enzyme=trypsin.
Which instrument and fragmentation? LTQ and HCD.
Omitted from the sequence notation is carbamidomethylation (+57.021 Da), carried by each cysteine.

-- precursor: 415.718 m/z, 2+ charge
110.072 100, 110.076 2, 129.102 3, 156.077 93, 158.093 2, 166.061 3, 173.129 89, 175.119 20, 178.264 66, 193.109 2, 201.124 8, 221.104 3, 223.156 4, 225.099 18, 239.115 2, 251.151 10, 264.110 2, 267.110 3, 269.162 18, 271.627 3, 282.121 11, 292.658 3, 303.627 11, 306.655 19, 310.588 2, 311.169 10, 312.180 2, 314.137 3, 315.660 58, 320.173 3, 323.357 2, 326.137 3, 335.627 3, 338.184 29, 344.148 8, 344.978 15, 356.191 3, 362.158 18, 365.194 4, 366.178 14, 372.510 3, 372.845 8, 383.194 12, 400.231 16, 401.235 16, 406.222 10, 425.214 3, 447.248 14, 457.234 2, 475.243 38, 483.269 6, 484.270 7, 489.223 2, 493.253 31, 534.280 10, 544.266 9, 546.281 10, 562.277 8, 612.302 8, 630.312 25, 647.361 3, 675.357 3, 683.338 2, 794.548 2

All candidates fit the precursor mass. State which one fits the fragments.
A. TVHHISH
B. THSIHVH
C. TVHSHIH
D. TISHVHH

Answer: C

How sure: near certain
Fragment ions:
ion	m/z
imm. H	110.072
y1	156.077
a2	173.129
b2	201.124
internal-HS	225.099
y2-H2O	251.151
y2	269.162
y5-H2O++	306.655
y5++	315.660
b3-H2O	320.173
b3	338.184
internal-HSH-H2O	344.148
y6-H2O++	356.191
internal-HSH	362.158
y6++	365.194
y3	406.222
b4	425.214
y4-H2O	475.243
y4	493.253
a5	534.280
b5-H2O	544.266
b5	562.277
y5-H2O	612.302
y5	630.312
a6	647.361
b6	675.357